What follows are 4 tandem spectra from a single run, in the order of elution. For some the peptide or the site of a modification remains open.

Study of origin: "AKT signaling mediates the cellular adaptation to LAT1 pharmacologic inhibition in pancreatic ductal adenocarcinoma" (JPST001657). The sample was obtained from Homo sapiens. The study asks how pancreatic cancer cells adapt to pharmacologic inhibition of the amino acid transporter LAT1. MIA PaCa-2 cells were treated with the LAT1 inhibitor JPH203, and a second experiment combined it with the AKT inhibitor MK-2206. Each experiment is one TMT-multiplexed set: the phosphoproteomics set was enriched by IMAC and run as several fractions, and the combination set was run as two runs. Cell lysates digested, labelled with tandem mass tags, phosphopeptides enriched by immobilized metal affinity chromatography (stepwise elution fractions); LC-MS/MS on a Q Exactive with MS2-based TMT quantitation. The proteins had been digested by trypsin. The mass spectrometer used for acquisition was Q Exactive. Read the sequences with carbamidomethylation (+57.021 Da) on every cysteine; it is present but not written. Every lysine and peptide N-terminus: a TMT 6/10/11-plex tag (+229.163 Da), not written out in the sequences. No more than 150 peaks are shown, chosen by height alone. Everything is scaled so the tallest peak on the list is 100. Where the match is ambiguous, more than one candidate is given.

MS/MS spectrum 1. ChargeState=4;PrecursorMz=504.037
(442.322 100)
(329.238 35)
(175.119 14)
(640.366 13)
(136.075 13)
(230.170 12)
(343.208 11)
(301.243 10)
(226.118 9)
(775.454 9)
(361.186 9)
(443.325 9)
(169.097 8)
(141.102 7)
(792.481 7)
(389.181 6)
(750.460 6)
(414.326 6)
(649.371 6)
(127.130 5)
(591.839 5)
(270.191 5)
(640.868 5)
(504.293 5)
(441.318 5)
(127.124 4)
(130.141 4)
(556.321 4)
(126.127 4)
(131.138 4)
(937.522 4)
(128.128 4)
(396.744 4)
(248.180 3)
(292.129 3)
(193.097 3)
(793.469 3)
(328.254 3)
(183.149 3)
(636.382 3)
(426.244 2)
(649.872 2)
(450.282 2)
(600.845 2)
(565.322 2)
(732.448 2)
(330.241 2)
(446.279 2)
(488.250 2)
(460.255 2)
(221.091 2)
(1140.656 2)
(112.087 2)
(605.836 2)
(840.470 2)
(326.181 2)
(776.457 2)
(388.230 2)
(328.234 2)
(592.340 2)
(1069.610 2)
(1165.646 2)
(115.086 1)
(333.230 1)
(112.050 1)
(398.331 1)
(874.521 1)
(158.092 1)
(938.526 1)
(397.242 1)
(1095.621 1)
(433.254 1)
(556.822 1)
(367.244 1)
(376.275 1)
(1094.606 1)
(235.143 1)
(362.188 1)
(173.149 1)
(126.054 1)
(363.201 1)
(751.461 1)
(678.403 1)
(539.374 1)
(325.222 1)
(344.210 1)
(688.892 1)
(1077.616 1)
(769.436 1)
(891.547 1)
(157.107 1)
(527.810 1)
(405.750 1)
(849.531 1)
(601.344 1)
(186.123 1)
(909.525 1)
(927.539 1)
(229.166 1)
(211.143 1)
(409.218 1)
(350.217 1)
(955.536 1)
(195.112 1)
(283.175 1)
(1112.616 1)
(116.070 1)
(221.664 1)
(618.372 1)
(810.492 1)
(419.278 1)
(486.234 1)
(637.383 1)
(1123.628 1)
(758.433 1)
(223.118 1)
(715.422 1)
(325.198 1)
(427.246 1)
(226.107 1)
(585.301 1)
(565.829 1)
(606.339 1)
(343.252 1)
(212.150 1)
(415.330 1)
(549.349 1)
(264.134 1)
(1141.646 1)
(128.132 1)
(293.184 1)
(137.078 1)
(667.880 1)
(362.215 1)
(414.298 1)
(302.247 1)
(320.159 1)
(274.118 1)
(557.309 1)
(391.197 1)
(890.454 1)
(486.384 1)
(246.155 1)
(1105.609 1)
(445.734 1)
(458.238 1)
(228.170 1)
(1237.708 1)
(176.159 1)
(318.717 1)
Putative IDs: {"VLPPPAGYVPIRT(ph)PAR": 0.99}
Interpreted peaks: 442.322 = b_2; 329.238 = b_1; 175.119 = y_1; 640.366 = y_12-H3PO4^2; 136.075 = Imm-Y; 230.170 = intact tag; 343.208 = y_3; 301.243 = a_1; 226.118 = internal PAG; 443.325 = b_2 M+1; 169.097 = internal PA; 141.102 = internal PA-CO; 792.481 = y_7-H3PO4; 389.181 = internal PAGY; 414.326 = a_2; 127.130 = reporter ion; 591.839 = y_11-H3PO4^2; 270.191 = internal IR; 640.868 = y_12-H3PO4^2 M+1; 127.124 = reporter ion; 130.141 = reporter ion; 556.321 = y_10-H3PO4^2; 126.127 = reporter ion; 131.138 = reporter ion; 128.128 = reporter ion; 396.744 = y_7-H3PO4^2; 292.129 = internal AGY; 193.097 = internal GY-CO; 183.149 = internal LP-CO; 426.244 = y_4-H3PO4; 330.241 = b_1 M+1; 446.279 = y_8-H3PO4^2; 488.250 = internal PAGYV; 221.091 = internal GY; 112.087 = Imm-R-NH3; 326.181 = y_3-NH3; 592.340 = y_11-H3PO4^2 M+1; 158.092 = y_1-NH3; 556.822 = y_10-H3PO4^2 M+1; 367.244 = internal PIR; 363.201 = internal PPPA; 539.374 = b_3; 344.210 = y_3 M+1; 688.892 = y_13-H3PO4^2; 891.547 = y_8-H3PO4; 157.107 = y_1-H2O; 527.810 = y_9-H3PO4^2; 211.143 = internal LP; 195.112 = internal PP; 486.234 = internal PPAGY; 325.198 = y_3-H2O; 427.246 = y_4-H3PO4 M+1; 585.301 = internal PPAGYV; 415.330 = a_2 M+1; 128.132 = reporter ion; 137.078 = Imm-Y M+1; 302.247 = a_1 M+1; 320.159 = internal GYV; 391.197 = internal AGYV; 890.454 = y_7; 246.155 = y_2; 445.734 = y_7^2

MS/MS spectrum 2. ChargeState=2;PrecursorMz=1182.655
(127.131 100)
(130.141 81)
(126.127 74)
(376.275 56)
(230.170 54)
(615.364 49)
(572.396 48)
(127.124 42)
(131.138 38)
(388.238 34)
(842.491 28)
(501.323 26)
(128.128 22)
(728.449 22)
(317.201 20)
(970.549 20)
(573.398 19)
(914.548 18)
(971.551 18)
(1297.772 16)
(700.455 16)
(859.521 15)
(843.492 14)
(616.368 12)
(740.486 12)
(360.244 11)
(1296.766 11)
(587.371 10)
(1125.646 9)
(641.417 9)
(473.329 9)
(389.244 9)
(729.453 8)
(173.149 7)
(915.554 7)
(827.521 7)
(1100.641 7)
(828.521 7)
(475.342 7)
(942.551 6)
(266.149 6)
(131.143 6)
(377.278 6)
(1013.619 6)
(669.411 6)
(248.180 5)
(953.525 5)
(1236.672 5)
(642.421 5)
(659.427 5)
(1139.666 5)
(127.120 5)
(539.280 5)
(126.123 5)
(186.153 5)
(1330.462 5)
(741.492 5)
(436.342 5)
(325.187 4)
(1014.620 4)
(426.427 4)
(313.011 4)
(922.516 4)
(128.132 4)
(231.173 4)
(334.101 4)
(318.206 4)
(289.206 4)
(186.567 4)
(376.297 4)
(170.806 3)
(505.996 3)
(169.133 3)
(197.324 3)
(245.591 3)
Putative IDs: {"SALNLNQPVSVSSVS(ph)PVK": 0.95}
Interpreted peaks: 127.131 = reporter ion; 130.141 = reporter ion; 126.127 = reporter ion; 376.275 = y_1; 230.170 = intact tag; 615.364 = b_4; 572.396 = y_3; 127.124 = reporter ion; 131.138 = reporter ion; 388.238 = b_2; 842.491 = b_6; 501.323 = b_3; 128.128 = reporter ion; 728.449 = b_5; 317.201 = b_1; 970.549 = b_7; 573.398 = y_3 M+1; 914.548 = y_7-H3PO4; 971.551 = b_7 M+1; 1297.772 = y_11-H3PO4 M+1; 700.455 = a_5; 843.492 = b_6 M+1; 616.368 = b_4 M+1; 740.486 = y_5-H3PO4; 360.244 = a_2; 1296.766 = y_11-H3PO4; 587.371 = a_4; 641.417 = y_4-H3PO4; 473.329 = a_3; 389.244 = b_2 M+1; 729.453 = b_5 M+1; 915.554 = y_7-H3PO4 M+1; 827.521 = y_6-H3PO4; 1100.641 = y_9-H3PO4; 828.521 = y_6-H3PO4 M+1; 475.342 = y_2; 942.551 = a_7; 131.143 = reporter ion; 377.278 = y_1 M+1; 1013.619 = y_8-H3PO4; 953.525 = b_7-NH3; 1236.672 = b_10-NH3; 642.421 = y_4-H3PO4 M+1; 127.120 = reporter ion; 126.123 = reporter ion; 741.492 = y_5-H3PO4 M+1; 325.187 = internal QPV; 1014.620 = y_8-H3PO4 M+1; 128.132 = reporter ion; 231.173 = intact tag M+1; 318.206 = b_1 M+1; 289.206 = a_1

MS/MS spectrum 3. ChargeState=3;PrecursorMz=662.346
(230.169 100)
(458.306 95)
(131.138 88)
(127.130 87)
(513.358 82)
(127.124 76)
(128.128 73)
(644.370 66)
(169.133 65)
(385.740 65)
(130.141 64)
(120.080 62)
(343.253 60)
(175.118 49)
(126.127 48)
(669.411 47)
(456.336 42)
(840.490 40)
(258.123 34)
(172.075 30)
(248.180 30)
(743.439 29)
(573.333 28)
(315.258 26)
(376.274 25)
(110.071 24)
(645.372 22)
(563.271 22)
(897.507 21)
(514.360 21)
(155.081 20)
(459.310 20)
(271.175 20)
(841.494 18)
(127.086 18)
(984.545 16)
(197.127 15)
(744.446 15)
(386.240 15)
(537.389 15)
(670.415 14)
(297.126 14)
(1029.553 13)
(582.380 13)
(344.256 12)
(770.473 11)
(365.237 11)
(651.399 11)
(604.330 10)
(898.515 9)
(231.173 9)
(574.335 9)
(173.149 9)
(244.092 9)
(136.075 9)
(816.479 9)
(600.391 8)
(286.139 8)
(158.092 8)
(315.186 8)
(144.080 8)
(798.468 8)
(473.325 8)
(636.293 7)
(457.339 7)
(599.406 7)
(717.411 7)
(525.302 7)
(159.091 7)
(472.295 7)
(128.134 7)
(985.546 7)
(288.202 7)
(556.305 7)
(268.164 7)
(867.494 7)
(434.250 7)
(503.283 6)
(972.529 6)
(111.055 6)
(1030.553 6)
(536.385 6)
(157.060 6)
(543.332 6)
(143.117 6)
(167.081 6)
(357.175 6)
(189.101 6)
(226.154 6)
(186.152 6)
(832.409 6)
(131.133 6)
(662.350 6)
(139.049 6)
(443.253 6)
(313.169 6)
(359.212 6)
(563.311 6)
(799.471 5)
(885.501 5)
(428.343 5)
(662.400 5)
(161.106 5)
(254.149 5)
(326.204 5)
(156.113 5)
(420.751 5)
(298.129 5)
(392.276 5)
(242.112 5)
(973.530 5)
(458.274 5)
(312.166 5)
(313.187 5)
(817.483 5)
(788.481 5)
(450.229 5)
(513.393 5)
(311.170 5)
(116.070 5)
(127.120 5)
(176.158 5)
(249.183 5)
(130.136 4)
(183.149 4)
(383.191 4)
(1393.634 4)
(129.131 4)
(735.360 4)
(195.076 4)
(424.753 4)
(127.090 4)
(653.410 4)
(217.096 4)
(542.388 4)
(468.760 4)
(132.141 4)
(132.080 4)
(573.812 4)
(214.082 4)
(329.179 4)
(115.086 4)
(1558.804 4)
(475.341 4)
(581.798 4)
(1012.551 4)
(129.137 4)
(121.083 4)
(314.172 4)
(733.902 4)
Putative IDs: {"LLGSS(ph)FSSGPVADGIIR": 0.65, "LLGSSFS(ph)SGPVADGIIR": 0.25}
The site of the modification is ambiguous.
Interpreted peaks under the best match: 230.169 = intact tag; 458.306 = y_4; 131.138 = reporter ion; 127.130 = reporter ion; 513.358 = b_3; 127.124 = reporter ion; 128.128 = reporter ion; 644.370 = y_6; 169.133 = internal PV-CO; 130.141 = reporter ion; 120.080 = Imm-F; 343.253 = b_1; 175.118 = y_1; 126.127 = reporter ion; 669.411 = b_5-H3PO4; 456.336 = b_2; 840.490 = y_8; 743.439 = y_7; 573.333 = y_5; 315.258 = a_1; 645.372 = y_6 M+1; 897.507 = y_9; 514.360 = b_3 M+1; 155.081 = internal GP; 459.310 = y_4 M+1; 271.175 = y_2-NH3; 841.494 = y_8 M+1; 127.086 = internal GP-CO; 984.545 = y_10; 197.127 = internal PV; 744.446 = y_7 M+1; 670.415 = b_5-H3PO4 M+1; 582.380 = b_4-H2O; 344.256 = b_1 M+1; 898.515 = y_9 M+1; 231.173 = intact tag M+1; 574.335 = y_5 M+1; 244.092 = internal ADG; 816.479 = b_6-H3PO4; 600.391 = b_4; 286.139 = internal VAD; 158.092 = y_1-NH3; 457.339 = b_2 M+1; 128.134 = reporter ion; 985.546 = y_10 M+1; 288.202 = y_2; 556.305 = y_5-NH3; 268.164 = internal PVA; 357.175 = internal ADGI; 131.133 = reporter ion; 662.350 = prec^3; 428.343 = a_2; 254.149 = internal GPV; 420.751 = y_8^2; 242.112 = internal SGP; 817.483 = b_6-H3PO4 M+1; 127.120 = reporter ion; 130.136 = reporter ion; 383.191 = internal PVAD; 129.131 = reporter ion; 132.141 = reporter ion M+1; 129.137 = reporter ion; 121.083 = Imm-F M+1

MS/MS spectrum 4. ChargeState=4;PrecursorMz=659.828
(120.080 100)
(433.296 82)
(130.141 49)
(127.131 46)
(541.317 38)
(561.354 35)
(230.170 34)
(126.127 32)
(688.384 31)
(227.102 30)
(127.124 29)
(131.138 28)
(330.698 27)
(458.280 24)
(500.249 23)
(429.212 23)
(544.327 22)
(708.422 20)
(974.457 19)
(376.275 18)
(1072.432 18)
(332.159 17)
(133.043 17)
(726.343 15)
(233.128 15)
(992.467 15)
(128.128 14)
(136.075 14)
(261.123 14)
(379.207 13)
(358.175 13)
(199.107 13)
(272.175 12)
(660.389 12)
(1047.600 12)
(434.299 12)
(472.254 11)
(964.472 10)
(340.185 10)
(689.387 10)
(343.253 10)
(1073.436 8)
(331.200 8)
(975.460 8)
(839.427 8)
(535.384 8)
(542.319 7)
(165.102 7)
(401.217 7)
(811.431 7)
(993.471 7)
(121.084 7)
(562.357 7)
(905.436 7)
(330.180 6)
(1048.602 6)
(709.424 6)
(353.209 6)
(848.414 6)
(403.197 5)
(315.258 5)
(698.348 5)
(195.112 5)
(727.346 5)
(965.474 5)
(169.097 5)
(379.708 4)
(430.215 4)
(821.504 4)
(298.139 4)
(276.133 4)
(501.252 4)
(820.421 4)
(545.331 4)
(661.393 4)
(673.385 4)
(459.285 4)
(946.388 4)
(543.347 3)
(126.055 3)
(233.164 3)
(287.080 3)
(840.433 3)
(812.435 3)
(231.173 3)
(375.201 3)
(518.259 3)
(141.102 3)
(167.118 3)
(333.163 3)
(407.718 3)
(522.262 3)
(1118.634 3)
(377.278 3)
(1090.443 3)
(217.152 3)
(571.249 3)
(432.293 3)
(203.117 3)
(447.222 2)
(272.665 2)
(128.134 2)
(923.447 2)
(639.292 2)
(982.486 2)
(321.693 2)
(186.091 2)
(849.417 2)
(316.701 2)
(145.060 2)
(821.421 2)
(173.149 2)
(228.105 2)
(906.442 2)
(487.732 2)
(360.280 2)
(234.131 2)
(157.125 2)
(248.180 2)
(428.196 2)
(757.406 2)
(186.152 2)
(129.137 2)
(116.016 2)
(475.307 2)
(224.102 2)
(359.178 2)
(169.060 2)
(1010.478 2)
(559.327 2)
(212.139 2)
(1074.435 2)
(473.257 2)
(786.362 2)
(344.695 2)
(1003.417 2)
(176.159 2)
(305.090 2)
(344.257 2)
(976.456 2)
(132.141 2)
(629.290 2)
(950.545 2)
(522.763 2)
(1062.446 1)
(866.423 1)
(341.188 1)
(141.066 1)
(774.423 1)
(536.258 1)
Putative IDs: {"LDT(ph)FCGSPPYAAPELFQGK": 0.99}
Interpreted peaks: 120.080 = Imm-F; 433.296 = y_2; 130.141 = reporter ion; 127.131 = reporter ion; 541.317 = b_3-H3PO4; 561.354 = y_3; 230.170 = intact tag; 126.127 = reporter ion; 688.384 = b_4-H3PO4; 227.102 = internal PE; 127.124 = reporter ion; 131.138 = reporter ion; 458.280 = b_2; 500.249 = internal PPYAA; 429.212 = internal PPYA; 544.327 = y_3-NH3; 708.422 = y_4; 376.275 = y_1; 1072.432 = b_7-H2O; 332.159 = internal PYA; 133.043 = Imm-C(cam); 233.128 = internal PY-CO; 992.467 = b_7-H3PO4; 128.128 = reporter ion; 136.075 = Imm-Y; 261.123 = internal PY; 358.175 = internal PPY; 199.107 = internal PE-CO; 1047.600 = y_7; 434.299 = y_2 M+1; 340.185 = internal PEL; 689.387 = b_4-H3PO4 M+1; 343.253 = b_1; 1073.436 = b_7-H2O M+1; 542.319 = b_3-H3PO4 M+1; 993.471 = b_7-H3PO4 M+1; 121.084 = Imm-F M+1; 562.357 = y_3 M+1; 905.436 = b_6-H3PO4; 1048.602 = y_7 M+1; 709.424 = y_4 M+1; 848.414 = b_5-H3PO4; 403.197 = internal PYAA; 315.258 = a_1; 195.112 = internal PP; 169.097 = internal AP; 430.215 = internal PPYA M+1; 821.504 = y_5; 298.139 = internal APE; 276.133 = internal FQ; 501.252 = internal PPYAA M+1; 545.331 = y_3-NH3 M+1; 459.285 = b_2 M+1; 946.388 = b_5; 543.347 = y_3-H2O; 287.080 = internal CGS-H2O; 231.173 = intact tag M+1; 518.259 = internal ELFQ; 141.102 = internal AP-CO; 167.118 = internal PP-CO; 333.163 = internal PYA M+1; 1118.634 = y_8; 377.278 = y_1 M+1; 1090.443 = b_7; 217.152 = y_2^2; 272.665 = y_3-NH3^2; 128.134 = reporter ion; 639.292 = b_3; 849.417 = b_5-H3PO4 M+1; 145.060 = internal GS; 228.105 = internal PE M+1; 906.442 = b_6-H3PO4 M+1; 234.131 = internal PY-CO M+1; 129.137 = reporter ion; 359.178 = internal PPY M+1; 1074.435 = b_7-H2O M+2; 786.362 = b_4; 1003.417 = b_6; 305.090 = internal CGS; 344.257 = b_1 M+1; 132.141 = reporter ion M+1; 629.290 = internal PYAAPE; 950.545 = y_6; 1062.446 = a_7; 341.188 = internal PEL M+1